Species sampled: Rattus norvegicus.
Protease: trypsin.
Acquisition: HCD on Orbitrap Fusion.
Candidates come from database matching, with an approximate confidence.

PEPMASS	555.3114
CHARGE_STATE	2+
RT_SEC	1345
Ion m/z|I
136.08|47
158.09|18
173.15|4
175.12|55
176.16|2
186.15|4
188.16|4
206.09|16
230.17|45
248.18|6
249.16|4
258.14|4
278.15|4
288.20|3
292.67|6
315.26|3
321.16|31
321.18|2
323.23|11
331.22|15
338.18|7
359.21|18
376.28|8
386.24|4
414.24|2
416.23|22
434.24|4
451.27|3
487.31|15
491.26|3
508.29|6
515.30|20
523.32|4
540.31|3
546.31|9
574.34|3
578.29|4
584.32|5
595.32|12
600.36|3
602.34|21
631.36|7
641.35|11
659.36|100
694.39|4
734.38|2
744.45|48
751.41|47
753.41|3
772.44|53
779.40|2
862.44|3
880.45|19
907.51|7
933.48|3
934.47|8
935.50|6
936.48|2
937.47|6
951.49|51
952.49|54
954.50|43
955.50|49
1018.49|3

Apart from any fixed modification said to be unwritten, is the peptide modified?
Yep: a TMT 6/10/11-plex tag on the N-terminus.

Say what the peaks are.
175.12  y1 +R
338.18  y2 +Y
451.27  y3 +L
508.29  y4 +G
595.32  y5 +S
694.39  y6 +V
751.41  y7 +G
359.21  b1 +[+229.1629]-E
416.23  b2 +G
515.30  b3 +V
602.34  b4 +S
659.36  b5 +G
772.44  b6 +L
935.50  b7 +Y
158.09  y1-NH3
321.16  y2-NH3
434.24  y3-NH3
491.26  y4-NH3
578.29  y5-NH3
734.38  y7-NH3
584.32  b4-H2O
641.35  b5-H2O
331.22  a1
487.31  a3
574.34  a4
631.36  a5
744.45  a6
907.51  a7
546.31  precursor-H2O²⁺
258.14  SGL internal
136.08  imm. Y
230.17  whole tag

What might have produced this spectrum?
[+229.1629]-EGVSGLYR 99%

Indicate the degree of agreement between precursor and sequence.
The m/z calculates to 555.3113, so the error is +0.3 ppm.

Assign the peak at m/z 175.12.
The peak at m/z 175.12 is y1: the last residue (R), charge 1+.

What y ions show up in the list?
y1, y2, y3, y4, y5, y6 and y7.